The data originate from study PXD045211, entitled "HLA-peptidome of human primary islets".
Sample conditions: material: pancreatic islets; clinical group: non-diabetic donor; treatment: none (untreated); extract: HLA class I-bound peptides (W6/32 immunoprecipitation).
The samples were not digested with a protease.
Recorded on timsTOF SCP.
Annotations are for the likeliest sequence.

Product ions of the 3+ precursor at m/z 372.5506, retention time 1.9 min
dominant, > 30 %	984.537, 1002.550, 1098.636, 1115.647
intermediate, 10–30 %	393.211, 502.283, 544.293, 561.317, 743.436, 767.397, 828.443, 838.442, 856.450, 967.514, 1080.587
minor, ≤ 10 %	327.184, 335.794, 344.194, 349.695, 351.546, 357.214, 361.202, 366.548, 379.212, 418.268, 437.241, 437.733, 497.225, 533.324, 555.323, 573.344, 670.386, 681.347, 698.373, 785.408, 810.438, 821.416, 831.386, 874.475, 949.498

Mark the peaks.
{"418.268": "y4", "555.323": "y5", "561.317": "b4", "698.373": "b5", "349.695": "b5²⁺", "785.408": "b6", "393.211": "b6²⁺", "856.450": "b7", "984.537": "b8", "544.293": "b4-NH3", "681.347": "b5-NH3", "767.397": "b6-H2O", "838.442": "b7-H2O", "967.514": "b8-NH3", "533.324": "a4", "670.386": "a5", "828.443": "a7", "366.548": "parent-H2O³⁺", "1115.647": "parent"}

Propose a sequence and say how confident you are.
1. KRFEHSAKL - confident

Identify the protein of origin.
Ubiquitin carboxyl-terminal hydrolase 22 (USP22, Q9UPT9), residues 410 to 418.

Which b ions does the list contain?
b4, b5, b6, b7 and b8.

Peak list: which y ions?
y4 and y5.

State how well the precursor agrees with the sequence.
Calc. m/z 372.5489, error +4.7 ppm.